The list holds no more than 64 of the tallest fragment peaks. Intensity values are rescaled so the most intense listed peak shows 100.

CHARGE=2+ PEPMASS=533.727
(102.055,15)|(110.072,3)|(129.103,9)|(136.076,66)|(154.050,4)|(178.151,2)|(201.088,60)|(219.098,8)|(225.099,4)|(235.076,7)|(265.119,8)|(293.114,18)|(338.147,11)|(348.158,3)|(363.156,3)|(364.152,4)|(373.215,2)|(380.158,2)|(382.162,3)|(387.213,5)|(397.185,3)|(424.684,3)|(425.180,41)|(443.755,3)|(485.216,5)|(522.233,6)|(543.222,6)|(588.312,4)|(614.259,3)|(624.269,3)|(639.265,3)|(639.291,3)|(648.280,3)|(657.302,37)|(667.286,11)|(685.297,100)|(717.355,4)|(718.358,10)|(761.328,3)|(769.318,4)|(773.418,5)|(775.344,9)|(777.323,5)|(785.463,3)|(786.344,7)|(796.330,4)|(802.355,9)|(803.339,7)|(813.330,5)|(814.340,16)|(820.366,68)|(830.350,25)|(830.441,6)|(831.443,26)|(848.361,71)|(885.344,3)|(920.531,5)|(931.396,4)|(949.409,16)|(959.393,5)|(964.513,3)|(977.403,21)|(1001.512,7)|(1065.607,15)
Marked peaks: 219.098: y2 +EA, 382.162: y3 +Y, 201.088: b2 +AE, 338.147: b3 +H, 425.180: b4 +S, 522.233: b5 +P, 685.297: b6 +Y, 848.361: b7 +Y, 424.684: b7 2+, 977.403: b8 +E, 364.152: y3-H2O, 624.269: y5-H2O, 667.286: b6-H2O, 830.350: b7-H2O, 959.393: b8-H2O, 397.185: a4, 657.302: a6, 820.366: a7, 949.409: a8, 225.099: int HS, 265.119: int YE-CO, 293.114: int YE, 485.216: int HSPY, 102.055: imm(E), 110.072: imm(H), 136.076: imm(Y)
Possible sequences:
1) AEHSPYYEA: almost certain, 99%
Molecular formula: C48H63N11O17
Monoisotopic mass: 1065.4403 Da
Matched intensity: 73%
Cleavages seen: 7 of 8
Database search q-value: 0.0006
Neutral mass: 1065.439 Da
Order not shown by the fragments: A1-E2
Another precursor seems to contribute: SM[Oxidation]LEDVQRA/2 at m/z 532.76, with 235.076: b2, 348.158: b3, 588.312: y5, 717.355: y6, 830.441: y7

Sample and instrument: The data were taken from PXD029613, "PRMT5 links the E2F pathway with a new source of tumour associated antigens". This one is from Homo sapiens. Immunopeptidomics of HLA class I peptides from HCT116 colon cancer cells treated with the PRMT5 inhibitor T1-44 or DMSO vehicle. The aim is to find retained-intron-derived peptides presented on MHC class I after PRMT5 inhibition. Conditions of this sample: strain: HCT116; material: colon cancer cells. No enzymatic digestion preceded the measurement of these peptides. Analysis was carried out on Orbitrap Fusion Lumos.